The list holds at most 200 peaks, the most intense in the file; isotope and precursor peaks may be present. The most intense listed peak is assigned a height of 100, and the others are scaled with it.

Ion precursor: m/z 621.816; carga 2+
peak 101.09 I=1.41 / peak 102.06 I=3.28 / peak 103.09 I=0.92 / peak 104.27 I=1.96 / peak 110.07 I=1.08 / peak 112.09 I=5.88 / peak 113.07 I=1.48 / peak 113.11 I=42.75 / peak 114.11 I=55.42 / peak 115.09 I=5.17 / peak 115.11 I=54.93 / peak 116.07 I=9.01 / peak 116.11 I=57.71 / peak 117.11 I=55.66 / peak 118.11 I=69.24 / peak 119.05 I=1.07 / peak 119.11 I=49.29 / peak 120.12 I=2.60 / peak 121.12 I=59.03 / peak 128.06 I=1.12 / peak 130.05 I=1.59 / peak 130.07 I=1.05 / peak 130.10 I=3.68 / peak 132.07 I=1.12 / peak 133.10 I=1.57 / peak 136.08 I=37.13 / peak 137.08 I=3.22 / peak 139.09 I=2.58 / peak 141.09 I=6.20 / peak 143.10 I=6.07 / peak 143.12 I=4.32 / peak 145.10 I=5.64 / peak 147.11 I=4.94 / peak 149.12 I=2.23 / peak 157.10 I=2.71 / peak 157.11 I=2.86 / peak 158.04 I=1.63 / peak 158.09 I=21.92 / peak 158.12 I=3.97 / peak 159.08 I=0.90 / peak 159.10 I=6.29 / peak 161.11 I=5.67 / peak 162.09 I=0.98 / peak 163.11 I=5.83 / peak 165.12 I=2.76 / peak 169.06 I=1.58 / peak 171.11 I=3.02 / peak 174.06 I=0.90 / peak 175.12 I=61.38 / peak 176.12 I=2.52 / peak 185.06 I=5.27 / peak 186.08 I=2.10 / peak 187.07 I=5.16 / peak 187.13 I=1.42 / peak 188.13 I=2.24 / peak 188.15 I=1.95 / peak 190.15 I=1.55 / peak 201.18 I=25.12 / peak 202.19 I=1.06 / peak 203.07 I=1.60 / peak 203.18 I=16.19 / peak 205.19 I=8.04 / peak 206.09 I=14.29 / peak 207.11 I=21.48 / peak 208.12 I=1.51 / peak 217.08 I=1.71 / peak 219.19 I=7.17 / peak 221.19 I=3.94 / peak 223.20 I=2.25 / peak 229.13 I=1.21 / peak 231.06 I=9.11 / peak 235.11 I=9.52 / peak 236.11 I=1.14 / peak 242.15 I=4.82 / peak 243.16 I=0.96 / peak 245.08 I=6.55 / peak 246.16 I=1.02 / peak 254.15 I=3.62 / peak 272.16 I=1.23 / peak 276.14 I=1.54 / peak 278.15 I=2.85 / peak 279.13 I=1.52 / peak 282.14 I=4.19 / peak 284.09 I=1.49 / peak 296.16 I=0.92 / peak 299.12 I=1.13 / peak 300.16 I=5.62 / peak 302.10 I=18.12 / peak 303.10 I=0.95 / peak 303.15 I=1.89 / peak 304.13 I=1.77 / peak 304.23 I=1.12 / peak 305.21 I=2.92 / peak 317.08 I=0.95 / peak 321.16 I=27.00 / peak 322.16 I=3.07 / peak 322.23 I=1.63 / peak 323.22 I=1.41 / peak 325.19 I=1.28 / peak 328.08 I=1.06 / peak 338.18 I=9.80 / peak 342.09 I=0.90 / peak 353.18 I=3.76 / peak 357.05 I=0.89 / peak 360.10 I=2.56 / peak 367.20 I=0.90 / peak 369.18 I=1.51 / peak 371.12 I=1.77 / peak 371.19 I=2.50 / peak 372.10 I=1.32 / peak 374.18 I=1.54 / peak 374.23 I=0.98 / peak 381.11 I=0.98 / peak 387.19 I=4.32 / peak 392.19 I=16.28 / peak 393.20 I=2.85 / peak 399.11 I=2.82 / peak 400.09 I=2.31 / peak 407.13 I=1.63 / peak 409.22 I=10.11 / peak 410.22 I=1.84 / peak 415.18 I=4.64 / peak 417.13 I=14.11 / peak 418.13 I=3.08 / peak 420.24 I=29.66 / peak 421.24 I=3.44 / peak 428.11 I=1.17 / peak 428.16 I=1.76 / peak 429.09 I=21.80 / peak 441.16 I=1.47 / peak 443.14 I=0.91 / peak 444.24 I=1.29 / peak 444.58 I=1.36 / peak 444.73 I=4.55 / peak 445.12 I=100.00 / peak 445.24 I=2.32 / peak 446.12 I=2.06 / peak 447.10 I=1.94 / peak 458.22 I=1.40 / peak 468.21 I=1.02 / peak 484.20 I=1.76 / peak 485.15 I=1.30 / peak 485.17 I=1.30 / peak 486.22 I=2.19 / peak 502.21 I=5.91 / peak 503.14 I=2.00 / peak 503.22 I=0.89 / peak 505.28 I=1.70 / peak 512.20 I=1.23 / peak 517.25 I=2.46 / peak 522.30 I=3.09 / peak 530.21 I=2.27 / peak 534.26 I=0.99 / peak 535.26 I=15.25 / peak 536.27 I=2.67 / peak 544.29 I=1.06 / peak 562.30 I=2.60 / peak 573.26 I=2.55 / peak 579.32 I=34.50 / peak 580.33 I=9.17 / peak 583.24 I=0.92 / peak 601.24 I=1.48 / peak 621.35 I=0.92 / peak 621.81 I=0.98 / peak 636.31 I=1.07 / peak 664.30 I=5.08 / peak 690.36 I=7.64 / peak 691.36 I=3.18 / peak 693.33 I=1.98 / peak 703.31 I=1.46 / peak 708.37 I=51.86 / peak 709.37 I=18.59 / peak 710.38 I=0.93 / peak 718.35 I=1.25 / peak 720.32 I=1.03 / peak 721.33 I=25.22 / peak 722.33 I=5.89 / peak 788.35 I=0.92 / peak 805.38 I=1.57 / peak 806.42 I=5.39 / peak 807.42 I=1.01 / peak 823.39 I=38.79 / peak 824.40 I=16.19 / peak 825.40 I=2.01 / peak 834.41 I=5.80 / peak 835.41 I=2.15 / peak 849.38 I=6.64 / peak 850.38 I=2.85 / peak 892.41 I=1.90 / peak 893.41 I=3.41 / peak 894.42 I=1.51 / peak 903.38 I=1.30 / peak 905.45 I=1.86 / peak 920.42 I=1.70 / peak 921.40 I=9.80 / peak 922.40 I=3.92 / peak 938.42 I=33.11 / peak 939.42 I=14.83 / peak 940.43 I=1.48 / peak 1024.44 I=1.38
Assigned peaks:
  175.12 y1 +R
  338.18 y2 +Y
  409.22 y3 +A
  522.30 y4 +I
  579.32 y5 +G
  708.37 y6 +E
  823.39 y7 +D
  420.24 b1 +(itraq8)-N(deam)
  535.26 b2 +D
  664.30 b3 +E
  721.33 b4 +G
  834.41 b5 +I
  905.45 b6 +A
  157.11 y1-H2O
  158.09 y1-NH3
  321.16 y2-NH3
  392.19 y3-NH3
  505.28 y4-NH3
  562.30 y5-NH3
  690.36 y6-H2O
  805.38 y7-H2O
  703.31 b4-H2O
  693.33 a4
  806.42 a5
  621.81 precursor 2+
  143.12 GI-CO internal
  159.08 EG-CO internal
  169.06 EG-H2O internal
  171.11 GI internal
  187.07 EG internal
  207.11 AY-CO internal
  217.08 DE-CO internal
  235.11 AY internal
  242.15 GIA internal
  245.08 DE internal
  282.14 EGI-H2O internal
  284.09 DEG-H2O internal
  300.16 EGI internal
  302.10 DEG internal
  371.19 EGIA internal
  415.18 DEGI internal
  102.06 E immonium
  112.09 R-NH3 immonium
  136.08 Y immonium
  305.21 cleaved tag
  113.11 reporter ion
  114.11 reporter ion
  115.11 reporter ion
  116.11 reporter ion
  117.11 reporter ion
  118.11 reporter ion
  119.11 reporter ion
  120.12 reporter ion
  121.12 reporter ion
  137.08 Y immonium 13C
  176.12 y1 13C
  208.12 AY-CO internal 13C
  236.11 AY internal 13C
  243.16 GIA internal 13C
  303.10 DEG internal 13C
  322.16 y2-NH3 13C
  393.20 y3-NH3 13C
  410.22 y3 13C
  421.24 b1 13C
  536.27 b2 13C
  580.33 y5 13C
  691.36 y6-H2O 13C
  709.37 y6 13C
  710.38 y6 13C2
  722.33 b4 13C
  807.42 a5 13C
  824.40 y7 13C
  825.40 y7 13C2
  835.41 b5 13C
Peptide matches:
1) (itraq8)-N(deam)DEGIAYR: high, 99%
PTMs: an iTRAQ 8-plex tag on the N-terminus and deamidation on N1; Elemental formula: C46[13C]7H83N14[15N]O19; Theoretical neutral mass: 1241.6195 Da; Matched intensity: 67%; Cleavages seen: 7 of 7; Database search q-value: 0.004; Residues whose order the peaks leave open: none

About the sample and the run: The sample is from Rattus rattus. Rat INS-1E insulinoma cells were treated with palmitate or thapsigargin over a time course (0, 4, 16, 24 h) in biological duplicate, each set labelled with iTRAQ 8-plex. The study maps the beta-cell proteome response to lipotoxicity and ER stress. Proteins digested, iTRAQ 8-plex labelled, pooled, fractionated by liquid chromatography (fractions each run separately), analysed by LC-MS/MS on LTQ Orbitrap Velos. Sample conditions: material: INS-1E insulinoma cells; strain: INS-1E. The protein sample was treated with trypsin for digestion. Instrument: LTQ Orbitrap Velos (fragmentation by HCD).